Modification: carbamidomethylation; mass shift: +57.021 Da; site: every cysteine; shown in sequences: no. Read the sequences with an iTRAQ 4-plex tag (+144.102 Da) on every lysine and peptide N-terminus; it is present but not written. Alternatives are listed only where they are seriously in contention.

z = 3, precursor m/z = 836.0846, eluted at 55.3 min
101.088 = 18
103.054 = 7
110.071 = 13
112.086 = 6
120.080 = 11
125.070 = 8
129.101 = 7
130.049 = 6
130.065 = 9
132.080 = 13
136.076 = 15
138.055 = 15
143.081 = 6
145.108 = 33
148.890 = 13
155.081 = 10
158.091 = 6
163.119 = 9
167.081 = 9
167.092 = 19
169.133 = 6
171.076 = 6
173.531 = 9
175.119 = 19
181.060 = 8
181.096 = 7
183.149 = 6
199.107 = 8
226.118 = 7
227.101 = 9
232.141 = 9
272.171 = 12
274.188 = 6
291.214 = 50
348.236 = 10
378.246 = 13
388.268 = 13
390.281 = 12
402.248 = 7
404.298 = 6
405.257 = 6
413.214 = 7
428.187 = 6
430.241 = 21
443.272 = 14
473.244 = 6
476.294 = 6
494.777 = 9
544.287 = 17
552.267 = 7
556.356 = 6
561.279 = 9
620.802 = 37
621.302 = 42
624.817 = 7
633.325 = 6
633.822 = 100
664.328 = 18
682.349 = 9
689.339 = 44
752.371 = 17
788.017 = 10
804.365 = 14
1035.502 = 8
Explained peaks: imm R-NH3 = 112.086, imm Y = 136.076, cleaved tag = 145.108, y1-NH3 = 158.091, y1 = 175.119, b1 = 232.141, y4-NH3 = 413.214, y4 = 430.241, b6^2+ = 494.777, int PPLED = 552.267, y5 = 561.279, y12^2+ = 620.802, y12^2+ 13C = 621.302, b8-H2O^2+ = 624.817, b8^2+ = 633.822, b9^2+ = 682.349, y7 = 689.339, y8 = 804.365
Putative peptide: SPWSNKYDPPLEDGAMPSAR
Confidence in the match: probable
Elemental formula: C105[13C]6H168N28[15N]2O34S | Theoretical neutral mass: 2505.2202 Da | Error: +4.7 ppm | Intensity explained: 45% | Bonds covered: 9 of 19 | Protein: F-actin-capping protein subunit beta (CAPZB, P47756) | Protein positions: 73-92 | Species: Homo sapiens

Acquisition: The origin of the sample is Homo sapiens. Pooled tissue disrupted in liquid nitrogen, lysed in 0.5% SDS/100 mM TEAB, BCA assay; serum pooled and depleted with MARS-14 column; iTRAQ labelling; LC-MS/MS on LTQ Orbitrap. Recorded for this sample: material: brain vessel tissue; groups in itraq mix: control and three intracranial aneurysm subgroups (pooled). enzyme=trypsin. Instrument: LTQ Orbitrap; fragmentation: HCD.